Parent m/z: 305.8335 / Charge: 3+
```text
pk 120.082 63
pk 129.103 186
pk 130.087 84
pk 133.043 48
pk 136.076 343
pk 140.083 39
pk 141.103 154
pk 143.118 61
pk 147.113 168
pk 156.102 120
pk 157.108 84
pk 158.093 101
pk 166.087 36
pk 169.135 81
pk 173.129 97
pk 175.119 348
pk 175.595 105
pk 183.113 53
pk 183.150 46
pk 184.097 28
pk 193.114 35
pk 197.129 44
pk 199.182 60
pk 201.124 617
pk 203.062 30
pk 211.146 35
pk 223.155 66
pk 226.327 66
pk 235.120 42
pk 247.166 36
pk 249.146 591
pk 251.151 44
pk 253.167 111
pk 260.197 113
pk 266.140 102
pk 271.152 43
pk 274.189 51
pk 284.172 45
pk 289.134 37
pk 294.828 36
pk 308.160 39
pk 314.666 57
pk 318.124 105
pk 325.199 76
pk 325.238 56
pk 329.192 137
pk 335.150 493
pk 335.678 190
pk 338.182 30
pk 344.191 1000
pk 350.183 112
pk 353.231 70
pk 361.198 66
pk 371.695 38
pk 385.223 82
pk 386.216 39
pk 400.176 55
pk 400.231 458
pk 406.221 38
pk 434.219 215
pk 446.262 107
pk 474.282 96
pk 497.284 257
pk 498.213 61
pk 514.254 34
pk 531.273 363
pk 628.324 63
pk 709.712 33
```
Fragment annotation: y1 +R (175.119), y2 +C[+57.0215] (335.150), y3 +V (434.219), y4 +P (531.273), y4^2 (266.140), y5^2 +R (344.191), b3 +DIR (385.223), b3^2 (193.114), y1-H2O (157.108), y1-NH3 (158.093), y2-NH3 (318.124), y5-NH3^2 (335.678), a2 (201.124), int(PV-CO) (169.135), int(PV) (197.129), int(RPV) (353.231), immonium C(cam) (133.043)
Potential peptides:
- DIRPVC[+57.0215]R (99%)
Share of listed intensity explained: 45%
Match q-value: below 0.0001
Measured neutral mass: 914.479 Da
Residues whose order the peaks leave open: D1-I2

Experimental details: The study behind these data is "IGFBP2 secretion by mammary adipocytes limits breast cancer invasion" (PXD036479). The sample was obtained from Homo sapiens. The sample: material: conditioned medium; extract: GFP-trap immunoprecipitation after DTBP cross-linking. Digestion of the proteins employed trypsin. MS/MS on Q Exactive HF, fragmentation by HCD.